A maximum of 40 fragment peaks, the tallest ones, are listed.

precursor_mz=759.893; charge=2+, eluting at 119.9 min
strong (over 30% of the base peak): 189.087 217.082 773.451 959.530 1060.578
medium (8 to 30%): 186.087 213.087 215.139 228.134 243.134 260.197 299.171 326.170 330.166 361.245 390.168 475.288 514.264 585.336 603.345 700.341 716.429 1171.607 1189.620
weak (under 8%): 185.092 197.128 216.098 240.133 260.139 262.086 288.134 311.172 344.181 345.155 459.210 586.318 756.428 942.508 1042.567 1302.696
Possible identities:
* SELETWGLQNTIK	very high, 99%
Elemental formula: C67H107N17O23 | Matched intensity: 89% | Bonds covered: 10 of 12 | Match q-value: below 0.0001 | Precursor neutral mass: 1517.771 Da | Order not fixed by the main ion series: S1-E2, I12-K13
Explained peaks: 260.197: y2, 361.245: y3, 475.288: y4, 603.345: y5, 716.429: y6, 773.451: y7, 959.530: y8, 1060.578: y9, 1189.620: y10, 1302.696: y11, 217.082: b2, 330.166: b3, 459.210: b4, 585.336: y5-H2O, 586.318: y5-NH3, 756.428: y7-NH3, 942.508: y8-NH3, 1042.567: y9-H2O, 1171.607: y10-H2O, 189.087: a2, 197.128: internal TI-H2O, 215.139: internal TI, 216.098: internal NT, 243.134: internal EL, 260.139: internal TW-CO, 288.134: internal TW, 299.171: internal GLQ, 326.170: internal LET-H2O, 344.181: internal LET, 345.155: internal TWG

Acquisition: Sample origin: Chlorobaculum tepidum TLS. Sample details: material: whole cell lysate; time: 20 hours post incubation. The proteins had been digested by trypsin. Fragmentation | HCD.